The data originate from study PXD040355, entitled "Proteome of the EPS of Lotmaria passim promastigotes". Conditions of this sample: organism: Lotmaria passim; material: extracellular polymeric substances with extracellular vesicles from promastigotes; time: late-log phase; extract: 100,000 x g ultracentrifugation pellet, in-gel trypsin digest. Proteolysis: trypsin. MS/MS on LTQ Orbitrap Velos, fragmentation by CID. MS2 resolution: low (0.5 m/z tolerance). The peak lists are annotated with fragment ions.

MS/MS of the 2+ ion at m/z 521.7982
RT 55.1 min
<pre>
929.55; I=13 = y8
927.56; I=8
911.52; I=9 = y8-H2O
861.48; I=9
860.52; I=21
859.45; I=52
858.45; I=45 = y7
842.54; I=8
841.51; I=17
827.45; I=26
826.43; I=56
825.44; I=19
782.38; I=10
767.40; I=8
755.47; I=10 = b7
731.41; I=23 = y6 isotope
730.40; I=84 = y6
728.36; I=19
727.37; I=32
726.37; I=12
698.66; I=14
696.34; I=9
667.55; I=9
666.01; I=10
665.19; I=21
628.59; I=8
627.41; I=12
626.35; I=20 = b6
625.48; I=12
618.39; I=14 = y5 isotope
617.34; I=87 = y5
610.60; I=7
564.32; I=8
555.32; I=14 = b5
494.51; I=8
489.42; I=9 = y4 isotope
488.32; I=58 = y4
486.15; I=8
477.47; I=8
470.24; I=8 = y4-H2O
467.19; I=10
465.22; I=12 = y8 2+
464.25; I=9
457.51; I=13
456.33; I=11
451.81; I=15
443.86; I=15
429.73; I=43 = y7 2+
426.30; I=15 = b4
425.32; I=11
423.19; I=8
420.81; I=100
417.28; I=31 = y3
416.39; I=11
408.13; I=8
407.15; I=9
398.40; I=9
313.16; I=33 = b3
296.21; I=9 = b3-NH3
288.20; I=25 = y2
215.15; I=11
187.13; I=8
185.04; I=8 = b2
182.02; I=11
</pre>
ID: IAQLEAELR
ID confidence: moderate, 65%
Alternatives: IQALEAELR (very weak, 10%); anything else (very weak, 25%)